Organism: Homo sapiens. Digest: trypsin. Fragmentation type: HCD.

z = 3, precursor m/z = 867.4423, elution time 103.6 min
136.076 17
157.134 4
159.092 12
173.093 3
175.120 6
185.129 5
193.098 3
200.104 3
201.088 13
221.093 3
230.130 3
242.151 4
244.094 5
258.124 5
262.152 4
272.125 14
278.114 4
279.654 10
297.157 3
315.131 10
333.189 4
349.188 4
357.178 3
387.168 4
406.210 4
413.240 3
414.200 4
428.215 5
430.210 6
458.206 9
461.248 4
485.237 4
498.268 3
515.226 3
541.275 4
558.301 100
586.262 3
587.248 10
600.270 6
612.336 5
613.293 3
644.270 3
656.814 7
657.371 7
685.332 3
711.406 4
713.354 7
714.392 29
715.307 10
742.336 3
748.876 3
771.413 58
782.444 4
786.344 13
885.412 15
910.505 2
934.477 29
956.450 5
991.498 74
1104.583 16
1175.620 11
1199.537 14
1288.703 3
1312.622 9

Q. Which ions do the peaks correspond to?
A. 558.301 [y6+] | 991.498 [y11+] | 771.413 [y9+] | 714.392 [y8+] | 934.477 [y10+] | 136.076 [imm. Y] | 1104.583 [y12+] | 885.412 [b9+] | 1199.537 [b12+] | 272.125 [b3+] | 786.344 [b8+] | 201.088 [b2+] | 159.092 [imm. W] | 1175.620 [y13+] | 315.131 [int AQD] | 587.248 [b5+] | 715.307 [b7+] | 279.654 [y6++] | 1312.622 [b13+] | 458.206 [b4+] | 657.371 [y7+] | 430.210 [a4+] | 175.120 [y1+] | 258.124 [int AW] | 185.129 [int LA] | 956.450 [b10+] | 428.215 [int AQDL] | 244.094 [int QD] | 242.151 [int AAV] | 461.248 [y5+] | 333.189 [y3+] | 278.114 [int GYG] | 541.275 [y6-NH3+] | 262.152 [y2+] | 349.188 [y8-NH3++] | 387.168 [int EAW] | 414.200 [int VAQD] | 157.134 [int LA-CO] | 200.104 [int AQ] | 173.093 [a2+] | 1288.703 [y14+] | 413.240 [int DLLA] | 193.098 [int GY-CO] | 221.093 [int GY] | 644.270 [b6+] | 357.178 [int QDL] | 230.130 [int AW-CO] | 297.157 [int PGAA]

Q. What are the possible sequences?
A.
- AEAWEGAAVAQDLLALGYGGVPGAASR - 99%